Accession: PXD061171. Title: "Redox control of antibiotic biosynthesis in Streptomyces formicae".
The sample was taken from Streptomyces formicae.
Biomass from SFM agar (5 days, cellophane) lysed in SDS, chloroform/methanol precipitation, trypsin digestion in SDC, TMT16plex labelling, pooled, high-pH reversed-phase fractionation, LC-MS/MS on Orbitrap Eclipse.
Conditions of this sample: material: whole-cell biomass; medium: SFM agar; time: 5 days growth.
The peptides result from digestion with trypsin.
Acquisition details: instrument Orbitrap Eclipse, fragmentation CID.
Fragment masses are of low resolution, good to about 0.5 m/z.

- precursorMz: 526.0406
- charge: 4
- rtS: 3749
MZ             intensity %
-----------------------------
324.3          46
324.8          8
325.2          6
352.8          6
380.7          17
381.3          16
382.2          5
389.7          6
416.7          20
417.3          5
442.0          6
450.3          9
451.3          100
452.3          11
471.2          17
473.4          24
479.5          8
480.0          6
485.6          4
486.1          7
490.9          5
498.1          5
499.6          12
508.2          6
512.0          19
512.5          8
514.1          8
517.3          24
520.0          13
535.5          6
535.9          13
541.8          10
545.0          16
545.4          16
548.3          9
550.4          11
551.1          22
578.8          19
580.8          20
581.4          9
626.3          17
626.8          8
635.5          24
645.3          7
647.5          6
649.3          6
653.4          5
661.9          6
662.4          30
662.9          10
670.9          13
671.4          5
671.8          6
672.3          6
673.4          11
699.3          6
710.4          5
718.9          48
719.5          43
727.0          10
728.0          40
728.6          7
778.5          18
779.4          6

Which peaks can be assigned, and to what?
* 451.3 = y(1) +K[TMTpro]
* 550.4 = y(2) +V
* 647.5 = y(3) +P
* 324.3 = y(3)++
* 473.4 = y(7)++
* 580.8 = y(9)++ +NT
* 662.4 = y(10)++ +Y
* 727.0 = y(11)++ +E
* 548.3 = b(3) +[TMTpro]-GDA
* 649.3 = b(4) +T
* 778.5 = b(5) +E
* 578.8 = b(8)++ +YNT
* 635.5 = b(9)++ +I
* 670.9 = b(10)++ +A
* 728.0 = b(12)++ +GG
* 718.9 = b(12)-H2O++
* 452.3 = y(1) M+1
* 779.4 = b(5) M+1

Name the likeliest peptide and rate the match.
[TMTpro]-GDATEYNTIAGGPVK[TMTpro] (confident, 99%)

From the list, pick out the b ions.
b3, b4, b5, b8, b9, b10 and b12.

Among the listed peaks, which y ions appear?
y1, y2, y3, y7, y9, y10 and y11.

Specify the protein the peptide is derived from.
Peptidase S8/S53 domain-containing protein (KY5_5080, A0A291QEW0), residues 780 to 794.